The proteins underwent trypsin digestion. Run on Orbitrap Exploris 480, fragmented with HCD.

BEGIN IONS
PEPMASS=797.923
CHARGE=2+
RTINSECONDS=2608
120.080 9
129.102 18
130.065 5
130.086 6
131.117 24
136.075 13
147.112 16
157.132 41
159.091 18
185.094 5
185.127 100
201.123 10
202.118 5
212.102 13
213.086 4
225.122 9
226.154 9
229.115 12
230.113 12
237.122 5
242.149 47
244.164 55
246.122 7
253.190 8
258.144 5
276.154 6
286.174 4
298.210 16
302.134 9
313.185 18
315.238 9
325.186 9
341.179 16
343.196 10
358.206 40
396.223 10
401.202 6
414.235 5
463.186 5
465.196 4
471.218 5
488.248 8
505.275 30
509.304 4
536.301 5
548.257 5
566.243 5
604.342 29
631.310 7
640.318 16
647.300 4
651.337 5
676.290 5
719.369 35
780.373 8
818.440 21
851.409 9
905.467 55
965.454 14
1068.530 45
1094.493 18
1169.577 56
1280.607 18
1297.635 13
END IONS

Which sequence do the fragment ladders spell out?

The neutral mass of the precursor (m/z 797.923, 2+) is 1593.831 Da.

In the y series, reading runs from the C-terminus and begins at water plus a proton (19.018):
y1 147.112: +128.094 = K
y2 244.164: +97.052 = P
y3 358.206: +114.042 = N
y4 505.275: +147.069 = F
y5 604.342: +99.067 = V
y6 719.369: +115.027 = D
y7 818.440: +99.071 = V
y8 905.467: +87.027 = S
y9 1068.530: +163.063 = Y
y10 1169.577: +101.047 = T
y11 1297.635: +128.058 = Q
From the last y ion to the intact peptide (MH+): 297.20 = residues left unassigned

b series read N-terminus first; origin at a proton (1.007):
b2 185.127: +184.120 = a gap (could be A + L/I, in either order)
b3 298.210: +113.083 = L/I

What the steps support is [184.120]LQTYSVDVFNPK; they leave the rest open. L = Leu or Ile.

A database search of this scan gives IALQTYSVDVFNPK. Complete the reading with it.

184.120 = IA (calculated 184.121)
Total: 1593.840 Da calculated, 1593.831 Da from the precursor.

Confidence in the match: 99%
Peak labels: y1 = 147.112, y2 = 244.164, y3 = 358.206, y4 = 505.275, y5 = 604.342, y6 = 719.369, y7 = 818.440, y8 = 905.467, y9 = 1068.530, y10 = 1169.577, y11 = 1297.635, b2 = 185.127, b3 = 298.210, y1-18 = 129.102, y1-17 = 130.086, y2-18 = 226.154, y3-17 = 341.179, y4-17 = 488.248, y11-17 = 1280.607, y11-18^2 = 640.318, b5-18 = 509.304, a2 = 157.132, internal-QT-28 = 202.118, internal-NP = 212.102, internal-QT = 230.113, internal-LQ = 242.149, internal-SVD = 302.134, internal-ALQ = 313.185, internal-LQT-18 = 325.186, internal-LQT = 343.196, internal-SVDV = 401.202, internal-ALQT = 414.235, internal-YSVD = 465.196, immonium F = 120.080, immonium Y = 136.075